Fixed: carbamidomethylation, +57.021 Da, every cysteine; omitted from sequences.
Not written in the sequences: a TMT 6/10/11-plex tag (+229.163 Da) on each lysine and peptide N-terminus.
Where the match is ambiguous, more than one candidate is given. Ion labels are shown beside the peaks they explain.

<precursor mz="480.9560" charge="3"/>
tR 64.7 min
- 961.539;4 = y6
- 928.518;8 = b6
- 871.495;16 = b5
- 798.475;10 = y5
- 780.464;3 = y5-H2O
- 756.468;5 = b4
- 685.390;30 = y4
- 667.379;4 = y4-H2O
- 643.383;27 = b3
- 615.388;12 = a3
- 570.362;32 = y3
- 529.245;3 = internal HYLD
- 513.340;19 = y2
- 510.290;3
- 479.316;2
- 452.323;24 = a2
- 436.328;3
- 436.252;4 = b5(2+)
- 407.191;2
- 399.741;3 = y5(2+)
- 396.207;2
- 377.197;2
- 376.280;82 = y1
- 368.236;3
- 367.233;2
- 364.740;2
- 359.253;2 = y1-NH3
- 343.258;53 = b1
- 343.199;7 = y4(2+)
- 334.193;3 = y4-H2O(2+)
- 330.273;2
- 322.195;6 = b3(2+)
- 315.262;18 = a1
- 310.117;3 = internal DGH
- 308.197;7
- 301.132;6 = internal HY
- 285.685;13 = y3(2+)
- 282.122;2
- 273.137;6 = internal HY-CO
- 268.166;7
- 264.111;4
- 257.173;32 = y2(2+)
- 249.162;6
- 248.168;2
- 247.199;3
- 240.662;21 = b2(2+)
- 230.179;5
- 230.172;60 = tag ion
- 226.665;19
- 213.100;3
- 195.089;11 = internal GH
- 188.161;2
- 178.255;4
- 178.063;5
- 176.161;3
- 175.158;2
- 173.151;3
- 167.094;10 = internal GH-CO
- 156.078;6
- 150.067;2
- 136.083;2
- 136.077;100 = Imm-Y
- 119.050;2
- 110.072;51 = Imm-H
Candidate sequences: {"LHYLDGHK": "99%"}
Chemical formula: C61[13C]8H107N15[15N]2O16
Error: +11.8 ppm
Matched intensity: 86%
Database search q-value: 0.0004
Organism: Desulfitobacterium hafniense
Measured neutral mass: 1439.846 Da
Specificity: one end was not made by the enzyme

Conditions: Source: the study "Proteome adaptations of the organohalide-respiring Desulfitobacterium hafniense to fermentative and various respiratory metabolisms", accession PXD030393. The sample comes from Desulfitobacterium hafniense DCB-2. The sample: strain: DCB-2; material: cells; extract: OFF-Gel peptide fraction; fraction: 10. The peptides come from proteins digested with trypsin. MS2 spectra: HCD, acquired on Orbitrap Fusion Lumos.